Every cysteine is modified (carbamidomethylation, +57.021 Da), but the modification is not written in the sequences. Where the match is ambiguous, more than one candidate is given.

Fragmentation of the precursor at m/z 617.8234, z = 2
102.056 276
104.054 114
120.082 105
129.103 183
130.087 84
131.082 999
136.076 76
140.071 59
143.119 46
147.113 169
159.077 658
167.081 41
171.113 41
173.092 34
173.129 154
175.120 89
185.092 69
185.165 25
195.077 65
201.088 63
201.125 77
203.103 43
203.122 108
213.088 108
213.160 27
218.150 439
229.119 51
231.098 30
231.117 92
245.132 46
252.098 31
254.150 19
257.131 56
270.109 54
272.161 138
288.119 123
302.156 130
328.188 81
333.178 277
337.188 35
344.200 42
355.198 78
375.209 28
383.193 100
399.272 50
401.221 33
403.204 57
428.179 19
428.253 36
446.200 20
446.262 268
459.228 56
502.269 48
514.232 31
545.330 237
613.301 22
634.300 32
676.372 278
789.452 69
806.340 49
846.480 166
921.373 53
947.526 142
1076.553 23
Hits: {"SAETGLMVLDAK": 0.99}
Mods: none | Error: +3.9 ppm | Backbone bonds with an ion: 10 of 11 | Source protein: Elongation factor G (HMPREF9195_01723, A0AA87TE98) | Order not shown by the fragments: S1-A2
Annotation:
147.11	y1
218.15	y2
333.18	y3
446.26	y4
545.33	y5
676.37	y6
789.45	y7
846.48	y8
947.53	y9
159.08	b2
288.12	b3
129.10	y1-18
130.09	y1-17
201.13	y2-17
428.25	y4-18
270.11	b3-18
428.18	b5-18
131.08	a2
143.12	GL-28 internal
171.11	GL internal
173.09	AE-28 internal
185.17	VL-28 internal
201.09	AE internal
203.10	ET-28 internal
203.12	MV-28 internal
213.09	ET-18 internal
213.16	VL internal
229.12	LD internal
231.10	ET internal
231.12	MV internal
245.13	LM internal
254.15	TGL-18 internal
272.16	TGL internal
302.16	GLM internal
328.19	VLD internal
344.20	LMV internal
401.22	GLMV internal
403.20	TGLM internal
459.23	MVLD internal
102.06	imm E
104.05	imm M

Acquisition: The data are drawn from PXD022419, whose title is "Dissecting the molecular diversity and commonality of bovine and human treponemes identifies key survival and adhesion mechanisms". Sample conditions: organism: Treponema sp. T19; material: cell pellet. Proteolytic enzyme: trypsin. Acquisition instrument: Q Exactive.